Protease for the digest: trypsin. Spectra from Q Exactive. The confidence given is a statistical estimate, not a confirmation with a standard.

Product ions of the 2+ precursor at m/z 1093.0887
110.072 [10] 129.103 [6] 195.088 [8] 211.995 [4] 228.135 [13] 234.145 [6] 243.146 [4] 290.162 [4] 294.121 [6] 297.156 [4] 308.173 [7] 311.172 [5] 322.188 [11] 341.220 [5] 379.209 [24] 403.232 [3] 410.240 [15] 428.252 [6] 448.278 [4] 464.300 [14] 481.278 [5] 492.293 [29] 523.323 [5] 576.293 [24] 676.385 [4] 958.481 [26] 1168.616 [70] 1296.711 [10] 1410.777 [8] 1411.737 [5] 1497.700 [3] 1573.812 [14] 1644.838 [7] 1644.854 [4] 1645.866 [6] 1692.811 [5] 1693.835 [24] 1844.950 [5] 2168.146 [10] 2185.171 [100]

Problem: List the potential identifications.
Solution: GAVLSIAYNKPIPAVDGNVMR
How sure: 0.99

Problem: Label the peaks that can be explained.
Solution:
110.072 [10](none) 129.103 [6](none) 195.088 [8](none) 211.995 [4](none) 228.135 [13](b3+) 234.145 [6](none) 243.146 [4](none) 290.162 [4](none) 294.121 [6](none) 297.156 [4](none) 308.173 [7](none) 311.172 [5](none) 322.188 [11](none) 341.220 [5](b4+) 379.209 [24](none) 403.232 [3](none) 410.240 [15](b5-H2O+) 428.252 [6](b5+) 448.278 [4](none) 464.300 [14](none) 481.278 [5](none) 492.293 [29](none) 523.323 [5](b6-H2O+) 576.293 [24](y5+) 676.385 [4](none) 958.481 [26](y9+) 1168.616 [70](y11+) 1296.711 [10](y12+) 1410.777 [8](none) 1411.737 [5](none) 1497.700 [3](none) 1573.812 [14](y14+) 1644.838 [7](none) 1644.854 [4](y15+) 1645.866 [6](y15+ M+1) 1692.811 [5](none) 1693.835 [24](none) 1844.950 [5](y17+) 2168.146 [10](none) 2185.171 [100](precursor+)

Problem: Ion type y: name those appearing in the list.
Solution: y5, y9, y11, y12, y14, y15 and y17.

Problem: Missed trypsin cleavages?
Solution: Missed cleavages: none.